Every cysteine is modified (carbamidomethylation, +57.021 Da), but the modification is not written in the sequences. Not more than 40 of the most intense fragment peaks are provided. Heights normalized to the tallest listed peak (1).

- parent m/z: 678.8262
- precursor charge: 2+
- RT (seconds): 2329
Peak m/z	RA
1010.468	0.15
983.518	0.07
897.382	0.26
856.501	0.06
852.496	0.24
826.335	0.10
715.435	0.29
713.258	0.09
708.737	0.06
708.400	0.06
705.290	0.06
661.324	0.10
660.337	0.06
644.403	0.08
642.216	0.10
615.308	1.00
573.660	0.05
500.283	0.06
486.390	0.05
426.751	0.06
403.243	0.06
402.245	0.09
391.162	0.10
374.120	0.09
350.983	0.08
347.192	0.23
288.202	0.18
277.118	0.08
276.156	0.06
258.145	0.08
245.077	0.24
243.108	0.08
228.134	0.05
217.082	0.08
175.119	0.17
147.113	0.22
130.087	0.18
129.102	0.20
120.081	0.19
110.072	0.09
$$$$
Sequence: DEEMHALAIAEK
Confidence in the match: high
Modifications: none
Chemical formula: C57H93N15O21S
Bond coverage: 10 of 11
Source protein: Coiled-coil domain-containing protein 146 (CCDC146, Q8IYE0)
Protein's organism: Homo sapiens
Observed mass: 1355.638 Da
Peak assignments:
mz,ion
110.07,imm(H)
129.10,y1-H2O
130.09,y1-NH3
147.11,y1
217.08,a2
245.08,b2
258.15,y2-H2O
276.16,y2
347.19,y3
374.12,b3
426.75,y8^2
642.22,b5
644.40,y6
713.26,b6
715.44,y7
826.34,b7
852.50,y8
897.38,b8
1010.47,b9

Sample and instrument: The sample is from Homo sapiens. Proteins were digested with trypsin. The fragmentation method was HCD.